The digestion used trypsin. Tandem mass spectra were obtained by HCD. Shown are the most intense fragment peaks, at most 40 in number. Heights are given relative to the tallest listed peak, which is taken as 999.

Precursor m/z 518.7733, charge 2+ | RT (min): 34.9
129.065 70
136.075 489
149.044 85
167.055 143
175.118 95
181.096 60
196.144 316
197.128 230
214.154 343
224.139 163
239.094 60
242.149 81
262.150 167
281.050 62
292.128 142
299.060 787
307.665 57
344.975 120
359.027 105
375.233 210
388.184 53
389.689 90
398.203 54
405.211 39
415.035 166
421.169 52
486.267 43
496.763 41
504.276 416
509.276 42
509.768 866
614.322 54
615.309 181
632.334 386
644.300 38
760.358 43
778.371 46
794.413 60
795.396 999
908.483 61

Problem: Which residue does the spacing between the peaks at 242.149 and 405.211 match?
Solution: The spacing comes out at 163.062. That corresponds to tyrosine (Y), residue mass 163.063.

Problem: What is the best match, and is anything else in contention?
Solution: QIYQQ[+0.9840]LSR
Confidence in the match: 0.99

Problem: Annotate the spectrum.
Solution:
m/z 136.075: Imm-Y
m/z 175.118: y1+
m/z 214.154: a2+
m/z 224.139: b2-H2O+
m/z 242.149: b2+
m/z 262.150: y2+
m/z 292.128: internal YQ
m/z 307.665: y5-H2O++
m/z 375.233: y3+
m/z 388.184: b3-NH3+
m/z 389.689: y6-NH3++
m/z 398.203: y6++
m/z 405.211: b3+
m/z 421.169: internal YQQ[+0.9840]
m/z 486.267: y4-H2O+
m/z 504.276: y4+
m/z 509.768: parent-H2O++
m/z 614.322: y5-H2O+
m/z 615.309: y5-NH3+
m/z 632.334: y5+
m/z 644.300: b5-H2O+
m/z 778.371: y6-NH3+
m/z 795.396: y6+
m/z 908.483: y7+

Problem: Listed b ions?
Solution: b2 and b3.

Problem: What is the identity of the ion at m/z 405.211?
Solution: It is b3+ at m/z 405.211: the first 3 residues (QIY), charge 1+.

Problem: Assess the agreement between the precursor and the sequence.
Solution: The m/z calculates to 518.7747, so the error is -2.8 ppm.